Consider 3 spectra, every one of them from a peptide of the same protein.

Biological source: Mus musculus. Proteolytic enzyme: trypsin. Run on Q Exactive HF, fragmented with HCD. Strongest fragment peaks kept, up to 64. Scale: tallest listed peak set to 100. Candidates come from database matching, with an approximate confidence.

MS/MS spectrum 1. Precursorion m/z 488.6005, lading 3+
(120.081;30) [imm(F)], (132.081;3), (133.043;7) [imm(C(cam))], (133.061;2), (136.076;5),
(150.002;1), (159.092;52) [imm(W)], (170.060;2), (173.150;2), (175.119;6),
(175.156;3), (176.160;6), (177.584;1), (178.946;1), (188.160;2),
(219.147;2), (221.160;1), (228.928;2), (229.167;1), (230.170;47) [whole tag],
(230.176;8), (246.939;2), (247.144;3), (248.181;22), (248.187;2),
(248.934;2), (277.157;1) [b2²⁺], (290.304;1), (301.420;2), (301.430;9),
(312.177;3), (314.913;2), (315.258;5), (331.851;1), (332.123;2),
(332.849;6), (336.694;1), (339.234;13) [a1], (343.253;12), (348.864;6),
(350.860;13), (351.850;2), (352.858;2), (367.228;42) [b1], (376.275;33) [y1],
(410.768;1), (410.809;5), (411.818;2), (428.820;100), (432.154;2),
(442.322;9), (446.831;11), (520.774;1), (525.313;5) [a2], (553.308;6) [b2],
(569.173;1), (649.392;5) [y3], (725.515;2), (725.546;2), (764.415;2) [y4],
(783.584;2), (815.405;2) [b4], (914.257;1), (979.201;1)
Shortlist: {"(tmt)-HWFDC(cam)LK(tmt)": "probable, 95%"}

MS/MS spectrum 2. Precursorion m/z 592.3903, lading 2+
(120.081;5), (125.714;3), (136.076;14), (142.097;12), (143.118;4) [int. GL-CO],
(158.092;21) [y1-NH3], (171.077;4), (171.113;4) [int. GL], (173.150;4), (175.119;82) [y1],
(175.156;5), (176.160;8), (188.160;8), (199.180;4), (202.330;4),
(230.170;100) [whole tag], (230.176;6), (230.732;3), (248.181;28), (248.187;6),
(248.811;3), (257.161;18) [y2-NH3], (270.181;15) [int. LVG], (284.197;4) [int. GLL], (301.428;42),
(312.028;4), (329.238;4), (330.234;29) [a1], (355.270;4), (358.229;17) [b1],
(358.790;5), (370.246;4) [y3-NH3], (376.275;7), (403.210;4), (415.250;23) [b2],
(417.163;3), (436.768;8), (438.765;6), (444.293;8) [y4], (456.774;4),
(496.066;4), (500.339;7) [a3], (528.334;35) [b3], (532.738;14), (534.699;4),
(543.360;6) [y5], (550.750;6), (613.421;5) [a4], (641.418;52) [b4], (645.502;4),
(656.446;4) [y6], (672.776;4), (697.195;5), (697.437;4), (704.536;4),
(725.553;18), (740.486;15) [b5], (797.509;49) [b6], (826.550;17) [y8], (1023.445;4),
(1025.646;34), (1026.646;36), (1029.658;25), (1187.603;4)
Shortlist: {"(tmt)-QGLLVGIVR": "confident, 99%"}

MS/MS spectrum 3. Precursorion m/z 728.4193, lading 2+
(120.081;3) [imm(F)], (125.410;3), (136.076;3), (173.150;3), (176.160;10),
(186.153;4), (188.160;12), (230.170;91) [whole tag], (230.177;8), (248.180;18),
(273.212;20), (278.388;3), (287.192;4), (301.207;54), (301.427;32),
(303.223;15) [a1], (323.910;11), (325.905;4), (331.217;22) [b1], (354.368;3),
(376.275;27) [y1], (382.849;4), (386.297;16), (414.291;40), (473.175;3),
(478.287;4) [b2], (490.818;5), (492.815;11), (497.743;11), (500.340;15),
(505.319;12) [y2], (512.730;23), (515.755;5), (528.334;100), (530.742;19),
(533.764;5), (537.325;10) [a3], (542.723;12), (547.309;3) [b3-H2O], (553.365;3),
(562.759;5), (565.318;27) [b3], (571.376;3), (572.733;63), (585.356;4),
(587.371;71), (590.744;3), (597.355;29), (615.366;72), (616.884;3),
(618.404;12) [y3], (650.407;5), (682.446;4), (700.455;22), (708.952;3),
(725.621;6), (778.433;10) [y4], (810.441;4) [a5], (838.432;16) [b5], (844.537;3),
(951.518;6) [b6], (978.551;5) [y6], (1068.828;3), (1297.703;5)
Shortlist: {"(tmt)-TFSIC(cam)LEK(tmt)": "confident, 99%"}

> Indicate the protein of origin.
Double C2-like domain-containing protein beta (Doc2b, P70169).

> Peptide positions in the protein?
TFSICLEK (245-252), QGLLVGIVR (281-289), HWFDCLK (383-389).

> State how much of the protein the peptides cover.
Covered: 24 of 412 residues = 6%.